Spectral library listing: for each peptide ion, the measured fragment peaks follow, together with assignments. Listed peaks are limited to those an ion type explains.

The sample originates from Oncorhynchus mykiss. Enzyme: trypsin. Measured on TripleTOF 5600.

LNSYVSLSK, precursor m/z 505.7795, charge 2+
(783.421 | 100) [y7]
(434.259 | 44) [y4]
(533.327 | 43) [y5]
(897.462 | 42) [y8]
(696.387 | 28) [y6]
(228.134 | 25) [b2]
(234.145 | 18) [y2]
(211.106 | 10) [b2-NH3]
(347.230 | 10) [y3]
(251.103 | 8) [internal-SY]
(765.420 | 6) [y7-H2O]
(315.165 | 5) [b3]
(200.138 | 5) [a2]
(297.154 | 5) [b3-H2O]
Posterior probability: 0.99